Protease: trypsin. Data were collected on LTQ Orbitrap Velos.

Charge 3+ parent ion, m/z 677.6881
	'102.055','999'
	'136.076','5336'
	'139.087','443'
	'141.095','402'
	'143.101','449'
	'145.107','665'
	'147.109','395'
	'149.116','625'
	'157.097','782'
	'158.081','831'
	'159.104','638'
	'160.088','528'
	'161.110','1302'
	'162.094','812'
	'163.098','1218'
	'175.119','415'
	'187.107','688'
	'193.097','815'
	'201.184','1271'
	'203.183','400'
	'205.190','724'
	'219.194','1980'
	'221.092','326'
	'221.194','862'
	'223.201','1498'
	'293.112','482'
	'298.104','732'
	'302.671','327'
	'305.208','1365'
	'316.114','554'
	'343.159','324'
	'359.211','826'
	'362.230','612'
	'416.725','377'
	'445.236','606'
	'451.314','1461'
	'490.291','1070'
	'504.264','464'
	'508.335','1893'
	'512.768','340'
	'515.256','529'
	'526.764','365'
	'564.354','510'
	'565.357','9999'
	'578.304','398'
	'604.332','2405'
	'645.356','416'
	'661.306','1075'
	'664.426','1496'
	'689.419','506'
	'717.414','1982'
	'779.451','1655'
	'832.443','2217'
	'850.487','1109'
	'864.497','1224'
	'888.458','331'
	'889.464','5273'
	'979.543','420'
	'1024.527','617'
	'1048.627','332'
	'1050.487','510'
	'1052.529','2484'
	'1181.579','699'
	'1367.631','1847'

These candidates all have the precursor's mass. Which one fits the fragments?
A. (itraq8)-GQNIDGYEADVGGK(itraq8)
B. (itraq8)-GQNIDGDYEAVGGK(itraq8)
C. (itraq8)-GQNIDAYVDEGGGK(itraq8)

A, that is, (itraq8)-GQNIDGYEADVGGK(itraq8). A count of matched b and y ions gives 16 for A, 12 for B and 8 for C.

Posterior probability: 0.99
What each peak is: 102.055 -> imm E, 136.076 -> imm Y, 157.097 -> internal-VG, 193.097 -> internal-GY-CO, 221.092 -> internal-GY, 293.112 -> internal-YE, 298.104 -> internal-EAD-H2O, 316.114 -> internal-EAD, 343.159 -> internal-NID, 362.230 -> b1, 451.314 -> y1, 490.291 -> b2, 508.335 -> y2, 565.357 -> y3, 604.332 -> b3, 664.426 -> y4, 689.419 -> a4, 717.414 -> b4, 779.451 -> y5, 832.443 -> b5, 850.487 -> y6, 889.464 -> b6, 979.543 -> y7, 1024.527 -> a7, 1052.529 -> b7, 1181.579 -> b8, 1367.631 -> b10